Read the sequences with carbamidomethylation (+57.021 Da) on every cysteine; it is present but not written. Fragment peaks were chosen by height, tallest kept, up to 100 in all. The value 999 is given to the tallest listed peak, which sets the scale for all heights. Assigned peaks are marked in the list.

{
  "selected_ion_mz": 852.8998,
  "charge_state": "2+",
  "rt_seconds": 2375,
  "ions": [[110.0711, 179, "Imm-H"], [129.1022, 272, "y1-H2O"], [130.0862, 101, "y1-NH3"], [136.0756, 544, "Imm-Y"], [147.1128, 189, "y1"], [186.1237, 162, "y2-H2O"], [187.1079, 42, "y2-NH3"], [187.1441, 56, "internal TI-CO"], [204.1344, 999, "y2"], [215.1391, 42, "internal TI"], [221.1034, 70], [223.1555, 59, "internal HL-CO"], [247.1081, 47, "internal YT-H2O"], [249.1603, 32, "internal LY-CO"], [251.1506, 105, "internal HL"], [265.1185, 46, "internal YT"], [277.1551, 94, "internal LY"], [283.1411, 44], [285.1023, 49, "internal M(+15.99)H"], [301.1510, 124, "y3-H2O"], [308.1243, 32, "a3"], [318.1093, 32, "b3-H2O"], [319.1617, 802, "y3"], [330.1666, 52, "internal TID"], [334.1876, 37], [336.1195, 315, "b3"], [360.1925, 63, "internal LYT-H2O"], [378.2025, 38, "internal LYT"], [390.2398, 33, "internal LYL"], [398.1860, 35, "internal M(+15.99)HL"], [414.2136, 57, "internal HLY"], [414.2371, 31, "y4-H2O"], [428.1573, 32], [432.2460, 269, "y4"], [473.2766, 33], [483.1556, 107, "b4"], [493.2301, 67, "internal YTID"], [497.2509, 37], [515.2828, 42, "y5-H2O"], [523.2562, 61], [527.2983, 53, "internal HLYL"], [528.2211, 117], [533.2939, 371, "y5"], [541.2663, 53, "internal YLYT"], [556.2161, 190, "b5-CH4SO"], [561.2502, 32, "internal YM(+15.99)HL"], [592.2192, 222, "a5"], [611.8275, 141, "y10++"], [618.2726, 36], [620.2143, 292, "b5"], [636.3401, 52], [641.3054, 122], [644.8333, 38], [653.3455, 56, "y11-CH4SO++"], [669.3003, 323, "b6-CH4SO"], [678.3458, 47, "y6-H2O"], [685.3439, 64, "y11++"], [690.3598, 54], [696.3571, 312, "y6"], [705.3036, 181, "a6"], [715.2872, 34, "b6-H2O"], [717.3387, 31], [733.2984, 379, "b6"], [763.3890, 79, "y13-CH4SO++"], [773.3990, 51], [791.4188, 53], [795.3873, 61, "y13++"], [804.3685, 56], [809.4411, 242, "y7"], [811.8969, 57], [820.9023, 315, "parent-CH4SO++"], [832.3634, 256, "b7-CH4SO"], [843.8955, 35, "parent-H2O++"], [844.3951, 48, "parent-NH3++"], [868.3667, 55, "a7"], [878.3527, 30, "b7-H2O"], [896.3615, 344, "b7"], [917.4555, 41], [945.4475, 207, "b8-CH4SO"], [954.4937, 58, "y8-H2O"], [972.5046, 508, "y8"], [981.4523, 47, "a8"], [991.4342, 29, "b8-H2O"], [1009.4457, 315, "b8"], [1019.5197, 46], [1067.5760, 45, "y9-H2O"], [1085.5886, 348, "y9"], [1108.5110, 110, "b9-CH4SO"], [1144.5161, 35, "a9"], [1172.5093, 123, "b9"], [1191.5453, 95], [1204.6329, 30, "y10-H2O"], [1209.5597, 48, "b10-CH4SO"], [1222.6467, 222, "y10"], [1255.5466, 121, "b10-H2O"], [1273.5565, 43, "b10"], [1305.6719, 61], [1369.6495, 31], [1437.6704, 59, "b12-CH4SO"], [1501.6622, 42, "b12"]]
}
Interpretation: DGYM(+15.99)HLYLYTIDGK, probability 99%
Mods: oxidation on M4
Error: -0.9 ppm
Explained intensity: 90%
Backbone bonds with an ion: 12 of 13
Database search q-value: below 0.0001
Order not fixed by the main ion series: G2-Y3

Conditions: This sample is of Prevotella intermedia ATCC 25611 = DSM 20706 origin. Experimental condition: strain: ATCC 25611. The digestion used trypsin. Mass spectrometer: Orbitrap Fusion Lumos.